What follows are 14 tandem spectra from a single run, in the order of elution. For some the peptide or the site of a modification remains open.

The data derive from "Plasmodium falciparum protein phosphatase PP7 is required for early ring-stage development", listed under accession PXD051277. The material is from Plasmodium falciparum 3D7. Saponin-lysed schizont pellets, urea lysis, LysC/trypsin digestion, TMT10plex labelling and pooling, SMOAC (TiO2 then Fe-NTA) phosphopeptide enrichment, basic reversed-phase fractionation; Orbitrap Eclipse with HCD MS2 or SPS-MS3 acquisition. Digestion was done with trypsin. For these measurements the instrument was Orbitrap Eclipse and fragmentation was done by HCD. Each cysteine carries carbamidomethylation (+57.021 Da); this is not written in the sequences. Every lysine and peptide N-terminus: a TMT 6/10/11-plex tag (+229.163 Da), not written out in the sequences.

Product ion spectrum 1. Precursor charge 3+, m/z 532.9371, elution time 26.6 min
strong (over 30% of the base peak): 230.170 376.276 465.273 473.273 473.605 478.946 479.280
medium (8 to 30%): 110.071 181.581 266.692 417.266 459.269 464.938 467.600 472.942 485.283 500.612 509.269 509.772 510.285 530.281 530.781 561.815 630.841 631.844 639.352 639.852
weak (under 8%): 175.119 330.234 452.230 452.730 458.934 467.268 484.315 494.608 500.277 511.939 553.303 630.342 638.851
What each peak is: intact tag 230.170 | y1 376.276 | y2++ 266.692 | y7-H3PO4++ 561.815 | parent-H3PO4+++ 500.277
Putative peptide: M[Oxidation]S[Phospho]SYRDRK
Chance of being right: 0.50
Next best: M[Oxidation]SS[Phospho]YRDRK, 0.35; M[Oxidation]SSY[Phospho]RDRK, 0.05
Too few site-determining ions to place the modification firmly.

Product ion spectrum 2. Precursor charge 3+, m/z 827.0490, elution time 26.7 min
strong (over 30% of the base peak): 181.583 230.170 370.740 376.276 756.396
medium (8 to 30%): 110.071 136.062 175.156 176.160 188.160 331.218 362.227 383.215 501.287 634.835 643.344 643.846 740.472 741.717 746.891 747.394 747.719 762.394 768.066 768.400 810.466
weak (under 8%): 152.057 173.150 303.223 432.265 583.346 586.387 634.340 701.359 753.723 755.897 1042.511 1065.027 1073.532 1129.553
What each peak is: intact tag 230.170 | y4++ 370.740 | y1 376.276 | y9++ isotope 643.846 | y9++ 643.344 | y4 740.472 | b1 331.218 | imm(H) 110.071 | y4-NH3++ 362.227 | b3-H3PO4 501.287 | y9-NH3++ 634.835 | y3-NH3 586.387 | a1 303.223 | b2 432.265 | y9-H2O++ 634.340
Putative peptide: TTS[Phospho]NVS[Phospho]TNNTTNDHARK
Chance of being right: 0.25
Next best: TTS[Phospho]NVSTNNT[Phospho]TNDHARK, 0.15; TTS[Phospho]NVST[Phospho]NNTTNDHARK, 0.15; TTS[Phospho]NVSTNNTT[Phospho]NDHARK, 0.10
Too few site-determining ions to place the modification firmly.

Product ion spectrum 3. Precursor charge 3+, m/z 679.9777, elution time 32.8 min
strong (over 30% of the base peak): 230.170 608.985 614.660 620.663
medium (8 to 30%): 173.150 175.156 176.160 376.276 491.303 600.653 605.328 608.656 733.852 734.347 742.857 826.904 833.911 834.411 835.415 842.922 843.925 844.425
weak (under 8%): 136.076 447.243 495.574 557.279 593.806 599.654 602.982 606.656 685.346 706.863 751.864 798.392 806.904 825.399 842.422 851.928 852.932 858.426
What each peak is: intact tag 230.170 | y1 376.276 | y2 491.303 | imm(Y) 136.076 | y8-H3PO4++ 593.806
Putative peptide: S[Phospho]NSRYGSYS[Phospho]RDK
Chance of being right: 0.20
Next best: SNS[Phospho]RYGSYS[Phospho]RDK, 0.15; S[Phospho]NSRYGS[Phospho]YSRDK, 0.10; SNS[Phospho]RYGS[Phospho]YSRDK, 0.10
Too few site-determining ions to place the modification firmly.

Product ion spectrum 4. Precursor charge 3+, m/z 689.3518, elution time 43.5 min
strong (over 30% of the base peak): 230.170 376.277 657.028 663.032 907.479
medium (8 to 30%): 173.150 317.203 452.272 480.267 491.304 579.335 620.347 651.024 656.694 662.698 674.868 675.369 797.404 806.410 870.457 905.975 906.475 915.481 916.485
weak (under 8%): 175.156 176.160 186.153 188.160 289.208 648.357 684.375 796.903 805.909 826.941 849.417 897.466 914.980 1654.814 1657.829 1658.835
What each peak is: intact tag 230.170 | y1 376.277 | parent-H3PO4+++ 656.694 | b1 317.203 | y3 620.347 | b2 480.267 | b10-H3PO4++ isotope 797.404 | b8-H3PO4++ isotope 675.369 | b8-H3PO4++ 674.868 | a2 452.272 | b3 579.335 | y2 491.304 | a1 289.208 | b10-H3PO4++ 796.903 | y5 849.417 | b4-H3PO4 648.357
Putative peptide: SYVS[Phospho]NKNDEDK
Chance of being right: 0.99
Next best: none close
Chemical formula: C77[13C]12H144N18[15N]3O32P; Error: -0.1 ppm; Matched intensity: 47%; Bond coverage: 7 of 10; Residues the ladder does not order: S4-K6, N7-D8

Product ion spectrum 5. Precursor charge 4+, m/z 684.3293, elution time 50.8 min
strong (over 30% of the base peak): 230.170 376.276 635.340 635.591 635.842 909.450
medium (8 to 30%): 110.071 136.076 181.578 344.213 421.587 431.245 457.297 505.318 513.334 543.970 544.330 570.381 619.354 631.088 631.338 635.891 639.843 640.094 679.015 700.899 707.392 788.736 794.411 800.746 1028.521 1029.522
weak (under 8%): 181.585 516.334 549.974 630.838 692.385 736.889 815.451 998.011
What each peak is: intact tag 230.170 | y1 376.276 | b6 909.450 | b3 544.330 | b2 431.245 | imm(Y) 136.076 | y2 505.318 | b1 344.213 | b4 707.392 | y6+++ 421.587 | a3 516.334
Putative peptide: NSIYSDTQS[Phospho]S[Phospho]KREDEK
Chance of being right: 0.50
Next best: NSIYSDT[Phospho]QS[Phospho]SKREDEK, 0.25; NSIYSDT[Phospho]QSS[Phospho]KREDEK, 0.25
Too few site-determining ions to place the modification firmly.

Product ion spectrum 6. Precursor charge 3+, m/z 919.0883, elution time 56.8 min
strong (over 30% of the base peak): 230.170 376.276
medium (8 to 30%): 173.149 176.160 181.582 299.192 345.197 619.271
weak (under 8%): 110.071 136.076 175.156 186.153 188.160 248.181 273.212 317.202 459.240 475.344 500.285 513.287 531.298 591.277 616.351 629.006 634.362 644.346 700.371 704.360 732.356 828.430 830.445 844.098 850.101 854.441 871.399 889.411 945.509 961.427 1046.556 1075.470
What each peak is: intact tag 230.170 | y1 376.276 | b6-H2O 871.399 | imm(Y) 136.076 | b3 531.298 | b1 317.202 | b3-H2O 513.287 | y2 475.344 | b6 889.411
Putative peptide: SVDENDY[Phospho]IM[Oxidation]RNENM[Oxidation]NNVK
Chance of being right: 0.85
Next best: none close
Chemical formula: C104[13C]8H182N29[15N]2O43PS2; Error: +1.3 ppm; Matched intensity: 47%; Bond coverage: 5 of 17; Residues the ladder does not order: V2-D3, E4-D6, Y7-N16

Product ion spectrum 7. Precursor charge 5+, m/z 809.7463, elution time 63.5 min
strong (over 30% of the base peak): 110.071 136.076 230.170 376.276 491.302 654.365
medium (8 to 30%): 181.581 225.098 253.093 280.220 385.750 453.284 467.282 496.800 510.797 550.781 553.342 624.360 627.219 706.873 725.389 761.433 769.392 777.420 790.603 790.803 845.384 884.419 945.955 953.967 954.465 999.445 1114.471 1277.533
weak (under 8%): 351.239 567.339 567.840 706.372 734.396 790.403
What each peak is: imm(H) 110.071 | y1 376.276 | intact tag 230.170 | imm(Y) 136.076 | y2 491.302 | y3 654.365 | b3-H3PO4++ 385.750 | y7 1114.471 | b9-H3PO4++ 725.389 | y4 769.392 | b5-H3PO4++ 510.797 | y5 884.419 | b7-H3PO4++ 624.360 | internal DH 253.093 | b13-H3PO4++ isotope 954.465 | b4-H3PO4++ 467.282 | y6 999.445 | b5-H2O++ 550.781 | y8 1277.533 | b13-H3PO4++ 953.967 | internal DH-CO 225.098 | b6-H3PO4++ isotope 567.840 | b6-H3PO4++ 567.339 | b2++ 351.239
Putative peptide: KNS[Phospho]YSLNSDNNNDHMQDDHYDDDDYDK
Chance of being right: 0.98
Next best: none close
Chemical formula: C156[13C]12H246N42[15N]3O67PS; Error: -1.1 ppm; Matched intensity: 78%; Bond coverage: 9 of 26; Residues the ladder does not order: K1-N2, S3-H19

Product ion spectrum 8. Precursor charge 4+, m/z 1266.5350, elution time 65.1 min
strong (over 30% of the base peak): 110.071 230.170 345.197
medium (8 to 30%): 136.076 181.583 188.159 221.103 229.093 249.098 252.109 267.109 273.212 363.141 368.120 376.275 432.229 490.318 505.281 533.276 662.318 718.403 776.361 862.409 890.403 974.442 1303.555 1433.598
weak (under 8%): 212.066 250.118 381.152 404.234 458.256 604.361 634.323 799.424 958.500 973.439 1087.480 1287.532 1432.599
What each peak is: intact tag 230.170 | imm(H) 110.071 | b1 345.197 | b4 662.318 | b6 890.403 | b5 776.361 | y1 376.275 | internal HN 252.109 | b3 533.276 | b10-CH4SO 1303.555 | b2 432.229 | internal NN 229.093 | imm(Y) 136.076 | internal EH 267.109 | internal EH-H2O 249.098 | a3 505.281 | b7-CH4SO isotope 974.442 | y4 718.403 | a6 862.409 | internal EHN-H2O 363.141 | y2 490.318 | b11-CH4SO isotope 1433.598 | a4 634.323 | b7-CH4SO 973.439 | a2 404.234 | internal EHN 381.152 | b8-CH4SO 1087.480 | y3 604.361 | b11-CH4SO 1432.599
Putative peptide: DSTENNM[Oxidation]NTDEHNYYNNGNIS[Phospho]S[Phospho]NDLENNIQTNNRNNNK
Chance of being right: 0.10
Next best: DSTENNM[Oxidation]NTDEHNYYNNGNIS[Phospho]SNDLENNIQT[Phospho]NNRNNNK, 0.10; DSTENNM[Oxidation]NTDEHNYYNNGNISS[Phospho]NDLENNIQT[Phospho]NNRNNNK, 0.10; DSTENNM[Oxidation]NT[Phospho]DEHNYYNNGNISS[Phospho]NDLENNIQTNNRNNNK, 0.10
Too few site-determining ions to place the modification firmly.

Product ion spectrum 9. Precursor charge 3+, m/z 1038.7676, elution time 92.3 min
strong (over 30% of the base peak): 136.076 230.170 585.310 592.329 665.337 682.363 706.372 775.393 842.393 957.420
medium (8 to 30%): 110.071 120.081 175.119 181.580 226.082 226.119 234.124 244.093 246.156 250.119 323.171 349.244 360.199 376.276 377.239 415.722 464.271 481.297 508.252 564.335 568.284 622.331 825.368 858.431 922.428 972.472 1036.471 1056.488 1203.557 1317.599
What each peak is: y7 842.393 | y6 682.363 | intact tag 230.170 | b4 706.372 | b3 592.329 | y8 957.420 | y6-NH3 665.337 | y5 585.310 | imm(Y) 136.076 | b5-H3PO4 775.393 | y9 1056.488 | b1 377.239 | b2 464.271 | y1 175.119 | internal EN-H2O 226.082 | imm(F) 120.081 | a1 349.244 | y3 360.199 | internal PPQ 323.171 | a3 564.335 | internal PPQNA 508.252 | y2 246.156 | b6-H3PO4 922.428 | y5-NH3 568.284 | y11 1317.599 | internal PQ 226.119 | internal EN 244.093 | y10 1203.557 | b7-H3PO4 1036.471 | y7-NH3 825.368
Putative peptide: FSQNS[Phospho]M[Oxidation]NQENYENFVDCPPQNAR
Chance of being right: 0.98
Next best: none close
Chemical formula: C124[13C]4H190N36[15N]O48PS2; Error: -1.2 ppm; Matched intensity: 86%; Bond coverage: 14 of 22; Residues the ladder does not order: S5-E12, P19-Q20

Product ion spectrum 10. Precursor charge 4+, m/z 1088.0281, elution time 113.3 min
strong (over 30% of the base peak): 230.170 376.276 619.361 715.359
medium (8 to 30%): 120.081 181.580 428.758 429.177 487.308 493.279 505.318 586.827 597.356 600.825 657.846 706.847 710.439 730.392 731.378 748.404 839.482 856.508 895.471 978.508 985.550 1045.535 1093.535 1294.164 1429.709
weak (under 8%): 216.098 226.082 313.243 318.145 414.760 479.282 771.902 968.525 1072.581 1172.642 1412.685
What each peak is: intact tag 230.170 | b10++ 715.359 | y1 376.276 | y3 619.361 | y4 748.404 | b10 1429.709 | y2 505.318 | b10-NH3++ 706.847 | y5 895.471 | y6-H3PO4 978.508 | imm(F) 120.081 | b18++ 1294.164 | b9++ 657.846 | b6 985.550 | b6++ 493.279 | b3-NH3 597.356 | y7-H3PO4 1093.535 | y4-NH3 731.378 | b5 856.508 | b8++ 600.825 | y2-H2O 487.308 | y4-H2O 730.392 | b4-NH3 710.439 | b5++ 428.758 | b5-NH3 839.482 | b10-NH3 1412.685 | b6-NH3 968.525 | internal SQ 216.098 | b11++ 771.902 | b7 1072.581
Putative peptide: VREIEESQNDITNVKEEDTIDNQDT[Phospho]FENEK
Chance of being right: 0.95
Next best: none close
Chemical formula: C171[13C]12H294N44[15N]3O72P; Error: -0.2 ppm; Matched intensity: 87%; Bond coverage: 13 of 29; Residues the ladder does not order: V1-E5, T12-D18, T19-T25

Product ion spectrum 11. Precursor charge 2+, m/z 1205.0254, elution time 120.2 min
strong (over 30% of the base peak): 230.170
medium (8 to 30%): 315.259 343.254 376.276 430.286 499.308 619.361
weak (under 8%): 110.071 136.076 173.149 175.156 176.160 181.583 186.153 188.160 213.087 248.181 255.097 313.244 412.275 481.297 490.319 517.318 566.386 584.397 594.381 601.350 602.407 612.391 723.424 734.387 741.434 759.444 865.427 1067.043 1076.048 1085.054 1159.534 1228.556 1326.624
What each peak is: intact tag 230.170 | y1 376.276 | a1 315.259 | b3-H2O 499.308 | b1 343.254 | y3 619.361 | b2 430.286 | y2 490.319 | b4-H2O 612.391 | b5-H2O 741.434 | y3-H2O 601.350 | y5 865.427 | b3 517.318 | y4 734.387 | b5 759.444 | imm(Y) 136.076 | b2-H2O 412.275
Putative peptide: ISSIEM[Oxidation]VS[Phospho]Y[Phospho]EMDENK
Chance of being right: 0.55
Next best: ISS[Phospho]IEM[Oxidation]VS[Phospho]YEMDENK, 0.30; ISS[Phospho]IEM[Oxidation]VSY[Phospho]EMDENK, 0.10
Too few site-determining ions to place the modification firmly.

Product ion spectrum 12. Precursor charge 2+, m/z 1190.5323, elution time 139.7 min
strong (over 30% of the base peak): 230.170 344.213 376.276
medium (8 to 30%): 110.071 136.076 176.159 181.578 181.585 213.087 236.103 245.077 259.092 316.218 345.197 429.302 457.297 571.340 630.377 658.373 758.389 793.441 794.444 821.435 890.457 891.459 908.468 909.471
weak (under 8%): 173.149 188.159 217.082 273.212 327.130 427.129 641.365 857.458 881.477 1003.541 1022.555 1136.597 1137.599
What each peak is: intact tag 230.170 | b1 344.213 | b3 571.340 | imm(Y) 136.076 | b4 658.373 | b2 457.297 | b6 908.468 | b5 821.435 | a2 429.302 | a5 793.441 | a1 316.218 | b6-H2O 890.457 | a4 630.377 | b7-H2O 1003.541
Putative peptide: NINSYSINSNQS[Phospho]MDEELL
Chance of being right: 0.45
Next best: NINSYSINS[Phospho]NQSMDEELL, 0.45
Too few site-determining ions to place the modification firmly.

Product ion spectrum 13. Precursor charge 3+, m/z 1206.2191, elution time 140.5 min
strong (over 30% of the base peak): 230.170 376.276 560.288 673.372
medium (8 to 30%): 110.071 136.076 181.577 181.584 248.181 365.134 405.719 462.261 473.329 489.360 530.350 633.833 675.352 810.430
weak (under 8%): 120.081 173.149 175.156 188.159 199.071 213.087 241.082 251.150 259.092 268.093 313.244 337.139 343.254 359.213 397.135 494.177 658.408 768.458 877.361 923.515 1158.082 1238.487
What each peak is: intact tag 230.170 | y1 376.276 | b3 560.288 | b4 673.372 | b5++ 405.719 | y2 473.329 | b5 810.430 | imm(H) 110.071 | y3 530.350 | imm(Y) 136.076 | b6++ 462.261 | b10-NH3++ 675.352 | internal EE-H2O 241.082 | imm(F) 120.081 | b6 923.515 | y4 658.408 | internal IH 251.150 | internal EE 259.092
Putative peptide: SQDIHILNDTY[Phospho]LY[Phospho]VTSDEEGFEQGPK
Chance of being right: 0.15
Next best: SQDIHILNDTY[Phospho]LYVTS[Phospho]DEEGFEQGPK, 0.15; SQDIHILNDT[Phospho]YLYVTS[Phospho]DEEGFEQGPK, 0.10; SQDIHILNDT[Phospho]Y[Phospho]LYVTSDEEGFEQGPK, 0.10
Too few site-determining ions to place the modification firmly.

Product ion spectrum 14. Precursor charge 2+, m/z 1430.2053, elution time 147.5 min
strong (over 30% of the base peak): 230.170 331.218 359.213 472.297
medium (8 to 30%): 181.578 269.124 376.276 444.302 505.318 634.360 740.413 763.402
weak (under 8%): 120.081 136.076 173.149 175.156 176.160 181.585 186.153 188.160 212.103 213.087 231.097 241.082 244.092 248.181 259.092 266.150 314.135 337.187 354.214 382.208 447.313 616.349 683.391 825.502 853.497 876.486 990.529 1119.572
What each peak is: b1 359.213 | intact tag 230.170 | b2 472.297 | a1 331.218 | y1 376.276 | a2 444.302 | internal PNG 269.124 | y2 505.318 | b5 740.413 | y4 763.402 | y3 634.360 | b6 853.497 | b4 683.391 | y6 990.529 | imm(F) 120.081 | internal PN 212.103 | internal IPNG 382.208 | a6 825.502 | internal TE 231.097 | y3-H2O 616.349 | y7 1119.572 | internal EE-H2O 241.082 | internal TE-H2O 213.087 | y5 876.486 | internal EN 244.092 | internal EE 259.092
Putative peptide: EIPNGITETFES[Phospho]IENIEEEK
Chance of being right: 0.55
Next best: EIPNGIT[Phospho]ETFESIENIEEEK, 0.25; EIPNGITET[Phospho]FESIENIEEEK, 0.15
Too few site-determining ions to place the modification firmly.